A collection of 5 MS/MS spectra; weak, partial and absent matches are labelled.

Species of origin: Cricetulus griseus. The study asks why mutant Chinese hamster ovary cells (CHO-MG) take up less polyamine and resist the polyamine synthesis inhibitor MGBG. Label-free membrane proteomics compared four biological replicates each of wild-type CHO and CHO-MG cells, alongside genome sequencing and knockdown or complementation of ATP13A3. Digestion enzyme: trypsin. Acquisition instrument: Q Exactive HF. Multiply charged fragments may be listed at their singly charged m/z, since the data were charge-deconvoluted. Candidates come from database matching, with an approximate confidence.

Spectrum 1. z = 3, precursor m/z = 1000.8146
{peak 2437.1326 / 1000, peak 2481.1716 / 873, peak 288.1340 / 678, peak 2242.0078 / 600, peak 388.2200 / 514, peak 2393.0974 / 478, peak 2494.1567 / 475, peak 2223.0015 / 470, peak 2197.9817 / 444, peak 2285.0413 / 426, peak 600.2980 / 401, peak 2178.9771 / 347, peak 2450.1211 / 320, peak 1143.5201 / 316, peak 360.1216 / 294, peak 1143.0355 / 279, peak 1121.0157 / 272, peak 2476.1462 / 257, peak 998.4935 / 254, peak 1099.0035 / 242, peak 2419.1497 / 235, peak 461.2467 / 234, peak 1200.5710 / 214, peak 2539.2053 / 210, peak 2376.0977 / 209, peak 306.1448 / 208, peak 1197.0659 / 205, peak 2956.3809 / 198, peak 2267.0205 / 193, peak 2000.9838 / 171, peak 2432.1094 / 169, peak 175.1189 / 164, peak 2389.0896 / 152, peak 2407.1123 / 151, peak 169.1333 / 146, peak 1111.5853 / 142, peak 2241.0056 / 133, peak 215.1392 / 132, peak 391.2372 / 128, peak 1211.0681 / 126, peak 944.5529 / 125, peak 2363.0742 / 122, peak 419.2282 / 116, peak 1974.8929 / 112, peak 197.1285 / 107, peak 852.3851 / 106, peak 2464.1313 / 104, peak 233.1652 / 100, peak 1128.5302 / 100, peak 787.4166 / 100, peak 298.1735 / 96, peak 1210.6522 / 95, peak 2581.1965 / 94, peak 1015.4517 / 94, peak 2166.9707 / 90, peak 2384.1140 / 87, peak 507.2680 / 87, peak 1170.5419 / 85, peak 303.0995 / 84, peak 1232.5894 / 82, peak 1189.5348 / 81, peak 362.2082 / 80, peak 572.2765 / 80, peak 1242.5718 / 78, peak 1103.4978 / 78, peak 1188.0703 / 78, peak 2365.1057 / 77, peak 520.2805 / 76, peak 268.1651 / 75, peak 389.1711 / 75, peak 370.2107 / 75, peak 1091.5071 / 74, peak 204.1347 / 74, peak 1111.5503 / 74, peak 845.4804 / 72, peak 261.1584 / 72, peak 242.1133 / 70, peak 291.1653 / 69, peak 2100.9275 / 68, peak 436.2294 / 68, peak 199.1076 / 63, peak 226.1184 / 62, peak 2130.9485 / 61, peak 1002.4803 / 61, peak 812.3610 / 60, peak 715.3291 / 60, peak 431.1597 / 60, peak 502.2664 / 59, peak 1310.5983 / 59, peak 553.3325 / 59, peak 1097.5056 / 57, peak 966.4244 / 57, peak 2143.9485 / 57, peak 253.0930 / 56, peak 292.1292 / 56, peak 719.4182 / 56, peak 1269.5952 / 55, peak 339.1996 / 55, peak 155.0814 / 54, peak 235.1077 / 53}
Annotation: [(175.1189, "y1"), (288.1340, "b3-H2O"), (298.1735, "int(TPV)"), (306.1448, "b3"), (362.2082, "int(FIT)"), (391.2372, "a4"), (419.2282, "b4"), (461.2467, "y4"), (502.2664, "b5-H2O"), (520.2805, "b5"), (1143.0355, "y22++"), (1232.5894, "y24-NH3++"), (1974.8929, "y18"), (2130.9485, "y20"), (2267.0205, "y22-H2O"), (2285.0413, "y22"), (2384.1140, "y23"), (2464.1313, "y24-NH3"), (2481.1716, "y24")]
Putative peptide: ASFITPVPGGVGPMTVAMLMQSTVESAQR + a calcium ion in place of two protons (+37.947 Da) (site open)
Match probability: 40%

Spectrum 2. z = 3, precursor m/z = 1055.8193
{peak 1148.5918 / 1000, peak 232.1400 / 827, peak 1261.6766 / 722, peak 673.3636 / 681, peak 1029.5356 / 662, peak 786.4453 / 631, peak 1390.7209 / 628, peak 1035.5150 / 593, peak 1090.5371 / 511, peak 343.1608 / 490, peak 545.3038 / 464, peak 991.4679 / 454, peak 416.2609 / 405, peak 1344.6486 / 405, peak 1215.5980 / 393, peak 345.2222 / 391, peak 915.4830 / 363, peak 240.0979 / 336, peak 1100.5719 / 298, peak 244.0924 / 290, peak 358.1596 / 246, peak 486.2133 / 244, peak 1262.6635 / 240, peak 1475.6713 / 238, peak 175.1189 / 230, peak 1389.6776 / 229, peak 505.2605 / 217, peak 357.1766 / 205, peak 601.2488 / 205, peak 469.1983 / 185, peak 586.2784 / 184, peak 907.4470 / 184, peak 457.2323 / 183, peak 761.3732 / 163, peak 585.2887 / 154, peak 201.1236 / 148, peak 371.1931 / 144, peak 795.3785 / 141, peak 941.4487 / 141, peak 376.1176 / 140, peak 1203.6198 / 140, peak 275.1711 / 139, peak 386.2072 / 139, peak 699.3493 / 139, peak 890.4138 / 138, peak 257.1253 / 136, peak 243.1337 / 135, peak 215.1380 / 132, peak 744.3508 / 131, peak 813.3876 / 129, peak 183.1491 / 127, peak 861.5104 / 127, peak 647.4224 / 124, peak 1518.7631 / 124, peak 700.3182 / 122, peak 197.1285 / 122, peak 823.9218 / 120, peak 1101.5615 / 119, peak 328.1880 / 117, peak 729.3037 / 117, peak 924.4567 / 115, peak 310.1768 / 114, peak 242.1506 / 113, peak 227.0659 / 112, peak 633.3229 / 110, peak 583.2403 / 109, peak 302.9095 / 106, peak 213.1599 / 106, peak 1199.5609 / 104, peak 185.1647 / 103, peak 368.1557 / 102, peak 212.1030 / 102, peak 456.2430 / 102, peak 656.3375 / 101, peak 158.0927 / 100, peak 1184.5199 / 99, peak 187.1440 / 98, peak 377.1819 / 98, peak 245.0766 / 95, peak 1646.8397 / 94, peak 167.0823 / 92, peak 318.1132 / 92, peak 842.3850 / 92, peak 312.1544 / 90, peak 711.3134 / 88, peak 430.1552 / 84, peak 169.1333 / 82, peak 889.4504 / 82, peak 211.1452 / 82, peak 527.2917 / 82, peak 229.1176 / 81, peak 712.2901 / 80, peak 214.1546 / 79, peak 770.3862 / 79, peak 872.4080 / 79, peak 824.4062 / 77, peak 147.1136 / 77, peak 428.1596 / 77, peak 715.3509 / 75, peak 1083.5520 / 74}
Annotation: [(158.0927, "y1-NH3"), (175.1189, "y1"), (232.1400, "y2"), (242.1506, "int(ALG)"), (343.1608, "b3"), (345.2222, "y3"), (357.1766, "int(DQI)"), (358.1596, "int(IED)"), (371.1931, "int(QIE)"), (376.1176, "int(MED)"), (416.2609, "y4"), (430.1552, "int(EDAN)"), (456.2430, "b4"), (527.2917, "y5-H2O"), (545.3038, "y5"), (585.2887, "b5"), (656.3375, "y6-NH3"), (673.3636, "y6"), (700.3182, "b6"), (786.4453, "y7"), (795.3785, "b7-H2O"), (813.3876, "b7"), (915.4830, "y8"), (941.4487, "b8"), (1029.5356, "y9"), (1083.5520, "y10-NH3"), (1100.5719, "y10"), (1184.5199, "b10"), (1215.5980, "y11"), (1344.6486, "y12"), (1475.6713, "y13")]
Putative peptide: VDQIEDLQDQLEDM[+15.9949]MEDANEIQEALGR isolated at M+2
Match probability: 80%
Also possible: VDQIEDLQDQLEDMM[+15.9949]EDANEIQEALGR isolated at M+2 [5%]
Positional isomers that this scan does not fully resolve.

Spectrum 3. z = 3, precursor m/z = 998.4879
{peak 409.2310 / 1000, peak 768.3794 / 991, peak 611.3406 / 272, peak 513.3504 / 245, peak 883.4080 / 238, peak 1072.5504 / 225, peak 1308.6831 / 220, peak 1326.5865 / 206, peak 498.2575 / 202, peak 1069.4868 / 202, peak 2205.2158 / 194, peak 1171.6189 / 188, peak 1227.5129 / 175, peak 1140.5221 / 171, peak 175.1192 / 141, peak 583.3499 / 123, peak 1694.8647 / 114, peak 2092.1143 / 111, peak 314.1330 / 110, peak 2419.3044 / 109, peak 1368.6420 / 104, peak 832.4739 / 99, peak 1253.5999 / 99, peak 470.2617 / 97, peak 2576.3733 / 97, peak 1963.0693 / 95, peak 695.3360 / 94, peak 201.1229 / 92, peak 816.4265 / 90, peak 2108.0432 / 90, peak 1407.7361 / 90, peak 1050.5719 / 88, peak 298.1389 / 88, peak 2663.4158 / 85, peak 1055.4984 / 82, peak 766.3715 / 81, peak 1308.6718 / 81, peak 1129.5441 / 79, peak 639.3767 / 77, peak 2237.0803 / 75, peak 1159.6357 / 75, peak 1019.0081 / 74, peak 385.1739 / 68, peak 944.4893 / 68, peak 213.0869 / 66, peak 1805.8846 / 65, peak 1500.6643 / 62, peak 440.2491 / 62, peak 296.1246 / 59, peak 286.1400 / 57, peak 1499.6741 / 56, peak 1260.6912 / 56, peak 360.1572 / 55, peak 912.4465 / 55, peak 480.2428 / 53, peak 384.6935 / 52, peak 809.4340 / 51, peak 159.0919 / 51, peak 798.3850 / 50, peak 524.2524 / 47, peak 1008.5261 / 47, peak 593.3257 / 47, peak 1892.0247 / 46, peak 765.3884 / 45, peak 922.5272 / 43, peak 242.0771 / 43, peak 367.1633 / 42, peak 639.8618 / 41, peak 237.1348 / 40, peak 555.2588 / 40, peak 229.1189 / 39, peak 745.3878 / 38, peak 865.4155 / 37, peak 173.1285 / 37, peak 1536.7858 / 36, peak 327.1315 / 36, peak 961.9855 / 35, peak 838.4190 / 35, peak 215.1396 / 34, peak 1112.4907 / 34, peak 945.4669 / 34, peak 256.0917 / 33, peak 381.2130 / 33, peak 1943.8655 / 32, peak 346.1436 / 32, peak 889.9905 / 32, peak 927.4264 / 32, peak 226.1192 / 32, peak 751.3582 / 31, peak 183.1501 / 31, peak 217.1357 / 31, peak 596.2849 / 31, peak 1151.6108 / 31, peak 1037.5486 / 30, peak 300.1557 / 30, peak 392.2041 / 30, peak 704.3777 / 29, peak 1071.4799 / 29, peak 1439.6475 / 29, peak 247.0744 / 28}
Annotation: [(159.0919, "immonium W"), (175.1192, "y1"), (183.1501, "a2"), (201.1229, "int(DL-CO)"), (213.0869, "int(PD)"), (215.1396, "int(TL)"), (229.1189, "int(DL)"), (247.0744, "int(MD)"), (296.1246, "int(PDT-H2O)"), (300.1557, "int(DLA)"), (314.1330, "int(PDT)"), (346.1436, "int(VMD)"), (360.1572, "int(MDL)"), (384.6935, "y6++"), (385.1739, "int(PDTA)"), (392.2041, "y3-NH3"), (409.2310, "y3"), (440.2491, "int(PTLQ)"), (470.2617, "a5"), (480.2428, "b5-H2O"), (498.2575, "b5"), (583.3499, "a6"), (593.3257, "b6-H2O"), (611.3406, "b6"), (751.3582, "y6-NH3"), (768.3794, "y6"), (809.4340, "b8"), (883.4080, "y7"), (922.5272, "b9"), (1069.4868, "y8"), (1140.5221, "y9"), (1253.5999, "y10"), (1368.6420, "y11"), (1499.6741, "y12")]
Putative peptide: LPDTALPTLQN[+0.9840]GTAVMDLAWDPFDPHR isolated at M+1
Match probability: 85%
Formula: C134H202N34O42S

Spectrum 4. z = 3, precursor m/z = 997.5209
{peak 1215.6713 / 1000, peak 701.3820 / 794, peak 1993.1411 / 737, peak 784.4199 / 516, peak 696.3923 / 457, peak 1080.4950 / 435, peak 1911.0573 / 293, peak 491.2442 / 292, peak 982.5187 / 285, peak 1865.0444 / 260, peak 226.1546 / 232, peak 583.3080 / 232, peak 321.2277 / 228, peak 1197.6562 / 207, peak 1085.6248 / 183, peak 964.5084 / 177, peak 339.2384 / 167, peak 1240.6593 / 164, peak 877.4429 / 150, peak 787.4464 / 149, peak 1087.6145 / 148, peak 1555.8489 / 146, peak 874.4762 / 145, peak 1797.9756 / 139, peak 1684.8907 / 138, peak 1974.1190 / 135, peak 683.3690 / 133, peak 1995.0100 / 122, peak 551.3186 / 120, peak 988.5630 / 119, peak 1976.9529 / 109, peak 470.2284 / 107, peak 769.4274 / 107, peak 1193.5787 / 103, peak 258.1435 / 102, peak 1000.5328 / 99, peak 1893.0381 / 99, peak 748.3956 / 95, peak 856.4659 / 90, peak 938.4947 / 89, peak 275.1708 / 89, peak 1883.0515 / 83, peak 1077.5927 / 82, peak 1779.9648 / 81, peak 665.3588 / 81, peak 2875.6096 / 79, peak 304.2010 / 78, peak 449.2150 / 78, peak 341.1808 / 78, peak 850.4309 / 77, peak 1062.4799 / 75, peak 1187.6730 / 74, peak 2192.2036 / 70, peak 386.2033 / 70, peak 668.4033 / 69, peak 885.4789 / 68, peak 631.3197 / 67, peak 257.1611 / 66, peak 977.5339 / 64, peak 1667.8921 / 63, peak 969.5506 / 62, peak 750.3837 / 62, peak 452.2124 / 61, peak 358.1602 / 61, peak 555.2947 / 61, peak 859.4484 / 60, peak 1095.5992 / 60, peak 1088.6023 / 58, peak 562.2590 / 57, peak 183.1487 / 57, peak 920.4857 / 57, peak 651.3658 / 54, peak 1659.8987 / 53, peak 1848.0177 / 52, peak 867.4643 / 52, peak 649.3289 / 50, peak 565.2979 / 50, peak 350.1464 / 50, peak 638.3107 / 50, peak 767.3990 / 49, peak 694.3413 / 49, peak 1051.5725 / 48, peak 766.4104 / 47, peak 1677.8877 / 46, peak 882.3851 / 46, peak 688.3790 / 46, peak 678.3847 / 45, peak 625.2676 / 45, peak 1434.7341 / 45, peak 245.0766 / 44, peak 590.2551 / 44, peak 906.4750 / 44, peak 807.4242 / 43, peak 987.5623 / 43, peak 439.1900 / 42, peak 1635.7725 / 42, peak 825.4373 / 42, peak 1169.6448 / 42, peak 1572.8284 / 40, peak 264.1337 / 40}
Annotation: [(226.1546, "b2"), (245.0766, "int(DE)"), (257.1611, "y2-H2O"), (258.1435, "y2-NH3"), (275.1708, "y2"), (321.2277, "b3-H2O"), (339.2384, "b3"), (341.1808, "int(PKD)"), (350.1464, "int(PDH)"), (358.1602, "int(DEI)"), (386.2033, "y3-H2O"), (439.1900, "int(DHVS)"), (449.2150, "int(PDHV)"), (491.2442, "y4"), (551.3186, "b5"), (583.3080, "int(PKDEI)"), (590.2551, "int(PTT[+79.9663]PI)"), (649.3289, "int(PDHVSI)"), (683.3690, "y6-H2O"), (688.3790, "b6"), (696.3923, "int(PKDEIL)"), (701.3820, "y6"), (769.4274, "b7-H2O"), (784.4199, "y7-H3PO4"), (787.4464, "b7"), (856.4659, "b8-H2O"), (874.4762, "b8"), (969.5506, "b9-H2O"), (982.5187, "y9-H3PO4"), (987.5623, "b9"), (1062.4799, "y9-H2O"), (1080.4950, "y9"), (1095.5992, "y10-H3PO4"), (1187.6730, "a11"), (1193.5787, "y10"), (1197.6562, "b11-H2O"), (1215.6713, "b11"), (1555.8489, "b14"), (1684.8907, "b15"), (1779.9648, "b16-H2O"), (1797.9756, "b16"), (1883.0515, "a17"), (1893.0381, "b17-H2O"), (1911.0573, "b17"), (2192.2036, "b20-H3PO4")]
Putative peptide: KPLPDHVSIVEPKDEILPTT[+79.9663]PISEQK
Match probability: 98%
Formula: C131H217N32O45P | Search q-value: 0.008

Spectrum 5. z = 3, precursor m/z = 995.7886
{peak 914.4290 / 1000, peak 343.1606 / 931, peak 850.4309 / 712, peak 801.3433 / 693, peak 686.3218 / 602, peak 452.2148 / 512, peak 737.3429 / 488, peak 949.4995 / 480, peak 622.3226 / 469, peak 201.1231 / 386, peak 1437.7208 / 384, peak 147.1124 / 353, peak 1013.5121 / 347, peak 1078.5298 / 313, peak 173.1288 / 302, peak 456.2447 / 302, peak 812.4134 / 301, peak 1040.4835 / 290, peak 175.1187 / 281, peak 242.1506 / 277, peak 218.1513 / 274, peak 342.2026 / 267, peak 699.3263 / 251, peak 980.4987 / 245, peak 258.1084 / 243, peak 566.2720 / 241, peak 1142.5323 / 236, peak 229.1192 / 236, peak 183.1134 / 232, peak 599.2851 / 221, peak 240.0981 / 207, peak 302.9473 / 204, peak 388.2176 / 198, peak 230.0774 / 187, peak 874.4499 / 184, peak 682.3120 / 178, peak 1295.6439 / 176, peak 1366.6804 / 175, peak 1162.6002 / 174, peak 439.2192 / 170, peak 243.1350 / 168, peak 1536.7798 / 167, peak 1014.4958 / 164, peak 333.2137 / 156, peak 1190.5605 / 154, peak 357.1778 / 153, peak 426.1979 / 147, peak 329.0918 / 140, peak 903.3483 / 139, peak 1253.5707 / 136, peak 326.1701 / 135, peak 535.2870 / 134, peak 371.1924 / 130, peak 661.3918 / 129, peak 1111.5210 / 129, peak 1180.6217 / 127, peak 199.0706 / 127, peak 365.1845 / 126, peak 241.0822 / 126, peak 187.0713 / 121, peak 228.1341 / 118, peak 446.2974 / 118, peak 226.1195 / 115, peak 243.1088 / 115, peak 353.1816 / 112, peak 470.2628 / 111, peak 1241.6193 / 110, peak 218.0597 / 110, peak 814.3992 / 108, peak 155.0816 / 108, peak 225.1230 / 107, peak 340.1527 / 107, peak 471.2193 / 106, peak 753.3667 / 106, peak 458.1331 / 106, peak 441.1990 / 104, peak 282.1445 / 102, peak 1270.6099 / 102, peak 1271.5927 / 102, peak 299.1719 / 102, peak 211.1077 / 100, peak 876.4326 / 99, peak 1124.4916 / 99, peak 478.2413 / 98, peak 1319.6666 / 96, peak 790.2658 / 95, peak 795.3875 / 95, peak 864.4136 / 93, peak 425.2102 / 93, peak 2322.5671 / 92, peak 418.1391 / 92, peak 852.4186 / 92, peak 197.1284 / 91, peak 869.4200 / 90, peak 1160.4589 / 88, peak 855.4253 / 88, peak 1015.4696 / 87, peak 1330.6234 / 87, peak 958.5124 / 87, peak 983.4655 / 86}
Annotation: [(147.1124, "y1"), (201.1231, "a2"), (211.1077, "b2-H2O"), (218.1513, "y2"), (229.1192, "b2"), (242.1506, "int(ALG)"), (342.2026, "b3"), (343.1606, "int(DLN)"), (353.1816, "int(EQL-H2O)"), (357.1778, "int(QEV)"), (365.1845, "y3"), (371.1924, "int(EQL)"), (388.2176, "y4-CH4SO"), (418.1391, "int(C[+57.0215]EQ)"), (439.2192, "b4-NH3"), (452.2148, "y4"), (456.2447, "b4"), (470.2628, "int(LQEV)"), (535.2870, "y5-CH4SO"), (599.2851, "y5"), (622.3226, "y6-CH4SO"), (682.3120, "b7-NH3"), (686.3218, "y6"), (699.3263, "b7"), (737.3429, "y7-CH4SO"), (795.3875, "b8-NH3"), (801.3433, "y7"), (812.4134, "b8"), (850.4309, "y8-CH4SO"), (852.4186, "b9-NH3"), (869.4200, "b9"), (914.4290, "y8"), (949.4995, "y9-CH4SO"), (1013.5121, "y9"), (1142.5323, "y10"), (1253.5707, "y11-NH3"), (1270.6099, "y11"), (1366.6804, "y12-NH3")]
Putative peptide: LDLNGN[+0.9840]ALGEEGC[+57.0215]EQLQEVLDSFSM[+15.9949]AK isolated at M+1
Match probability: 60%
Also possible: LDLN[+0.9840]GNALGEEGC[+57.0215]EQLQEVLDSFSM[+15.9949]AK isolated at M+1 [30%]